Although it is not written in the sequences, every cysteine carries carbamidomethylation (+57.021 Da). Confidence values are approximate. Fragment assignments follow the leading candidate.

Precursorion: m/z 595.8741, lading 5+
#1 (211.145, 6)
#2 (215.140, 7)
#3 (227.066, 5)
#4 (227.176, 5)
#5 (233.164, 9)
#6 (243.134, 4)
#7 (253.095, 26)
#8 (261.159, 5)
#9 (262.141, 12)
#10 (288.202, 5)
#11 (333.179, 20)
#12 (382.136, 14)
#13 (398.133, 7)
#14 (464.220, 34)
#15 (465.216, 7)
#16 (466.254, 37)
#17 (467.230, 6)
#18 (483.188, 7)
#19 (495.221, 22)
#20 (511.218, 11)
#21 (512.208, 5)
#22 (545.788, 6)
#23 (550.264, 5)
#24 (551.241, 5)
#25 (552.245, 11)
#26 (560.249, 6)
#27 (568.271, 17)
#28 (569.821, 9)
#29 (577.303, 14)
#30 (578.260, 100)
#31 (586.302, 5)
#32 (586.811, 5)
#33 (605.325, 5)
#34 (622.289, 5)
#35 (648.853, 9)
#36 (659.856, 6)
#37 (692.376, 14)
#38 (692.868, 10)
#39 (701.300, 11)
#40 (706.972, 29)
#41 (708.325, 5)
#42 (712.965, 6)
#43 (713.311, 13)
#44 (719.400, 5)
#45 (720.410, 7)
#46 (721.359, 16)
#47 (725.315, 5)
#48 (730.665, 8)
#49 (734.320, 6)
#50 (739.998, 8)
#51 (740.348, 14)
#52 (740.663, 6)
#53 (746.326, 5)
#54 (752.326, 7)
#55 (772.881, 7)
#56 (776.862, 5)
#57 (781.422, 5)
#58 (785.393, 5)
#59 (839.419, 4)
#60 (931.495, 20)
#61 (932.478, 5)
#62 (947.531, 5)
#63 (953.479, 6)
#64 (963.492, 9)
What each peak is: 464.220 y4; 333.179 y3; 577.303 y5; 262.141 y2; 752.326 b13-H2O++; 953.479 y8
Candidate sequences:
#1 EDGNILGHKLEYNYNSHNVYIMADK + a calcium ion in place of two protons (+37.947 Da) (site open): toss-up

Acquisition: In terms of species, the sample is from Homo sapiens. Cleavage enzyme: trypsin. Note that the data were acquired on Orbitrap Fusion with HCD fragmentation.